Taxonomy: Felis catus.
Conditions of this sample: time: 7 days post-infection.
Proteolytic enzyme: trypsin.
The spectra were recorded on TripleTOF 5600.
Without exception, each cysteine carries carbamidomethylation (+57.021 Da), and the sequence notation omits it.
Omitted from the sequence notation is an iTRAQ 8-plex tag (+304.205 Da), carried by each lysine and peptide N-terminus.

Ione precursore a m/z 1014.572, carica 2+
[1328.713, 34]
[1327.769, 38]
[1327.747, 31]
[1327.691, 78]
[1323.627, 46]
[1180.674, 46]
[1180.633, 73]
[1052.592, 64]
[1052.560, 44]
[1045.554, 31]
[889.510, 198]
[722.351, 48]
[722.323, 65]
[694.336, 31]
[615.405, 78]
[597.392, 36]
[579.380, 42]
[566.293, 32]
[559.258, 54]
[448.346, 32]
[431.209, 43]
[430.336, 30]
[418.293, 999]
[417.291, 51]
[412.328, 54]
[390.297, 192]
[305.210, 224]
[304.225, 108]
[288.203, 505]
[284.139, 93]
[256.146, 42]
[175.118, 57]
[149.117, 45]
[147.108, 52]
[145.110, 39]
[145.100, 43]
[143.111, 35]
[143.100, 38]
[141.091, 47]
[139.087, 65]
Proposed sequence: IPWFQYPIIYDIR
Confidence in the match: 0.99
Other candidates: nothing close
Modified residues: only the fixed ones | Theoretical neutral mass: 2027.1187 Da | Share of listed intensity explained: 67% | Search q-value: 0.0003 | Protein match: Prohibitin (PHB2, A0ABI7YP75) | Protein positions: 111-123 | Neutral mass: 2027.129 Da | Residues whose order the peaks leave open: P2-W3, Q5-Y6, P7-I9, Y10-D11
Fragment matches: y1 at 175.118, int PW-28 at 256.146, int PW at 284.139, y2 at 288.203, cleaved tag at 305.210, a1 at 390.297, b1 at 418.293, int PWF at 431.209, y4 at 566.293, int PWFQY at 722.323, y7 at 889.510, y9 at 1180.633, y10 at 1327.691